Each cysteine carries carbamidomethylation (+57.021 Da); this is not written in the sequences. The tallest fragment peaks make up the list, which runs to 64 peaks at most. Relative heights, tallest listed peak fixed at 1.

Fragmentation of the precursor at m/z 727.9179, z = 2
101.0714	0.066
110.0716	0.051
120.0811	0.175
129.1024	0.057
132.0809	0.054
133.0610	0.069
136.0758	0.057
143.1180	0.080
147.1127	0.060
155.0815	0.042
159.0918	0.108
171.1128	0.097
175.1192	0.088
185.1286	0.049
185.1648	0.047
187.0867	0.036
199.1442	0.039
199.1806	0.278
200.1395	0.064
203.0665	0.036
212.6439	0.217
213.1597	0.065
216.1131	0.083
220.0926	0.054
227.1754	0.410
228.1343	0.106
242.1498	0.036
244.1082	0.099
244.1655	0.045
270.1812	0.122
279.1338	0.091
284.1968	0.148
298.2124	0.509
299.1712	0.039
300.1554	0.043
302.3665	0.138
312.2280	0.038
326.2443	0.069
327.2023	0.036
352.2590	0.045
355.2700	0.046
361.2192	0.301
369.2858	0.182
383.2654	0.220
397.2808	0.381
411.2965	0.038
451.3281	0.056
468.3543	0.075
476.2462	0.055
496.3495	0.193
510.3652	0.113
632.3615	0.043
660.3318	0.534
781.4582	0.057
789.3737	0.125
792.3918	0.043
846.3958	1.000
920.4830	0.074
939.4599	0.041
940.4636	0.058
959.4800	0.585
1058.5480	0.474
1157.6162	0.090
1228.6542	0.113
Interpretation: LLAVVLGEPSDSVR
Match probability: 0.99
Mods: none | Calculated mass: 1453.8140 Da | Mass error: +4.9 ppm | Intensity explained: 72% | Cleavages seen: 10 of 13 | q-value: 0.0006 | Residues whose order the peaks leave open: P9-S10, S12-V13
Marked peaks:
y8: 846.3958
y9: 959.4800
y6: 660.3318
b3: 298.2124
y10: 1058.5480
b2: 227.1754
b4: 397.2808
y3: 361.2192
a2: 199.1806
int(LAVV): 383.2654
b5: 496.3495
a4: 369.2858
int(LAV): 284.1968
y7: 789.3737
int(AVV): 270.1812
y12: 1228.6542
int(AV): 171.1128
y11: 1157.6162
y1: 175.1192
int(AV-CO): 143.1180
a5: 468.3543
int(VL): 213.1597
y4: 476.2462
int(LA): 185.1286
int(VL-CO): 185.1648
int(LGE): 300.1554
int(VV): 199.1442
int(VVL): 312.2280
int(SD): 203.0665

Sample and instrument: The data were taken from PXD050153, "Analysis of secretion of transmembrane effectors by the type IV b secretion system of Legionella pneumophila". The sample analysed here came from Legionella pneumophila. The protease here was trypsin. Precursors were fragmented using HCD; instrument: Q Exactive.